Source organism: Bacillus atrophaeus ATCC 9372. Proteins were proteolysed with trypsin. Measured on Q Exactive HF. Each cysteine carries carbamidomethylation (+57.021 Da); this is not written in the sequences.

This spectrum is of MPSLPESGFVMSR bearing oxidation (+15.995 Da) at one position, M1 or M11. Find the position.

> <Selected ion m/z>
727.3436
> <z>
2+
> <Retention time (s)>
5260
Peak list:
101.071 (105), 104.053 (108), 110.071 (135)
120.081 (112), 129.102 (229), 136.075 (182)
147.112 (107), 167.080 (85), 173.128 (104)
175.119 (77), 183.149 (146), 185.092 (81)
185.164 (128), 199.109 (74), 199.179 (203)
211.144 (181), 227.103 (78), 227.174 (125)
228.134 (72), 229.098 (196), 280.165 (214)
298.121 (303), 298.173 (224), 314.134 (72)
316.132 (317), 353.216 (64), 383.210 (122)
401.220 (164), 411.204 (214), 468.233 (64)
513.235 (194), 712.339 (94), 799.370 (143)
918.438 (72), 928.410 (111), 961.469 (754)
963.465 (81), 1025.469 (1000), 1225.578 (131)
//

Evidence: b2 at 229.098, b3 at 316.132 and y9 at 1025.469. Fits M11. Does not fit M1. MPSLPESGFVM[Oxidation]SR, modified at M11.

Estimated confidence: 99%
Peaks accounted for:
mz,ion
104.053,immonium M
120.081,immonium F
167.080,internal PS-18
175.119,y1
183.149,internal LP-28
185.092,internal PS
211.144,internal LP
229.098,b2
280.165,internal PSL-18
298.121,b3-18
298.173,internal PSL
314.134,internal PES
316.132,b3
411.204,b4-18
513.235,y9^2
712.339,y6
799.370,b8
928.410,y8
961.469,y9-64
1025.469,y9
1225.578,y11